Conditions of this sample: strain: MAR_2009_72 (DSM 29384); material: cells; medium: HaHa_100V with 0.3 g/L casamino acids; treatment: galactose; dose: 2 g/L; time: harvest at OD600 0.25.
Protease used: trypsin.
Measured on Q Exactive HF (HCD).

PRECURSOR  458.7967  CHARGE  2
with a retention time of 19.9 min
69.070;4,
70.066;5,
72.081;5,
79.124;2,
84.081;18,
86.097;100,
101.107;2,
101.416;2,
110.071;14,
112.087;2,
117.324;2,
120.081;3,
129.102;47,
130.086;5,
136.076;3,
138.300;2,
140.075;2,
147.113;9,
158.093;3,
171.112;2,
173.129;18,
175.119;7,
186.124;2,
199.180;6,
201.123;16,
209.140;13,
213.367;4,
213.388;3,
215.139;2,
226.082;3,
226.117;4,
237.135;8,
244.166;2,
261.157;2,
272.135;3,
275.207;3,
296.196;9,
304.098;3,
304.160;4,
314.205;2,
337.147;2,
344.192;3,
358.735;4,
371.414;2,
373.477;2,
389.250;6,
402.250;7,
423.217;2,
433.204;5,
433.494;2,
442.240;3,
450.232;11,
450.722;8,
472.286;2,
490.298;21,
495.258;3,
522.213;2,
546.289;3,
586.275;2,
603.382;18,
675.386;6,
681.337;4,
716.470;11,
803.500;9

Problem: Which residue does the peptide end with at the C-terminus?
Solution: Lysine (K).

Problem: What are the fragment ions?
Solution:
- 84.081: imm. K-NH3
- 86.097: imm. L/I
- 101.107: imm. K
- 129.102: y1-H2O
- 130.086: y1-NH3
- 147.113: y1
- 173.129: a2
- 186.124: int. GK
- 201.123: b2
- 215.139: int. IT
- 275.207: y2
- 296.196: b3-H2O
- 314.205: b3
- 344.192: int. TGGK
- 358.735: y7 2+
- 389.250: y4
- 402.250: y8 2+
- 472.286: y5-H2O
- 490.298: y5
- 603.382: y6
- 716.470: y7
- 803.500: y8

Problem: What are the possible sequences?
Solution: ISIITGGKK (99%)
Apparently also in the isolation window: HVWYANK [z=2] - b2 237.135, y2 261.157, b3 423.217, y4 495.258, b4 586.275, y5 681.337